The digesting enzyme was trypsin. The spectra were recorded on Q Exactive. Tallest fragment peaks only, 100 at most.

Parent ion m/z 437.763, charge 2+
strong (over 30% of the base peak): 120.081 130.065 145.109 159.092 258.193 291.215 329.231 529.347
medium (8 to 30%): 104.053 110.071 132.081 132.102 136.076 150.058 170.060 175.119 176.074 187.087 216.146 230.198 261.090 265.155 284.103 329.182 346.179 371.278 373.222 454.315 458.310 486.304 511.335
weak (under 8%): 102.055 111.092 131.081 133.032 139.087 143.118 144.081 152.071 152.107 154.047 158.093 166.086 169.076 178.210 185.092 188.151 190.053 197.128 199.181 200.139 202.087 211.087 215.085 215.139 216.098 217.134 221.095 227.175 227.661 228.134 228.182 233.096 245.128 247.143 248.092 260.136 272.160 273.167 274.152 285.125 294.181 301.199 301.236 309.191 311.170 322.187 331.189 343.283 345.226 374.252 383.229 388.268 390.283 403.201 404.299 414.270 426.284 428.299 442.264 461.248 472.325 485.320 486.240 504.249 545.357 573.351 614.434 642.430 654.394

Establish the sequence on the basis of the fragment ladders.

The precursor is at m/z 437.763, its charge is 2+, and its neutral mass is 873.511 Da.

The y series is read from the C-terminus and starts from water plus a proton (19.018):
y1 150.058: +131.040 = M
y2 233.096: +83.038 = T(-18.01)
y3 346.179: +113.083 = L/I
y4 403.201: +57.022 = G
y5 504.249: +101.048 = T
Last y ion to whole peptide (MH+): 370.27 = tentatively L/I + L/I, after taking off the terminal +144.10

b-ion series, N-terminus onward, starting at 1.007 (a proton):
b1 258.193: +257.186 = L/I with the terminal +144.10
b2 371.278: +113.085 = L/I
b3 472.325: +101.047 = T
b4 529.347: +57.022 = G
b5 642.430: +113.083 = L/I
The last b ion falls 214.08 short of MH+ minus water, which corresponds to maybe D + V; order not shown

The matching sequence is [iTRAQ4plex]-LITGLT[Dehydrated]M, which has a calculated mass of 873.512 Da. The masses do not tell L from I, so that choice is not read from the ladders.

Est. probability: 85%
Could also be: [iTRAQ4plex]-LLTGLT[Dehydrated]M, 5%
Peak labels (first sequence): whole tag = 145.109, b1 = 258.193, b4 = 529.347, y1 = 150.058, b2 = 371.278, b3-H2O = 454.315, a1 = 230.198, b4-H2O = 511.335, y3 = 346.179, Imm-M = 104.053, y4 = 403.201, y5 = 504.249, b3 = 472.325, y2-H2O = 215.085, y2 = 233.096, a5 = 614.434, a2 = 343.283, int ITG = 272.160, b5 = 642.430, y5-H2O = 486.240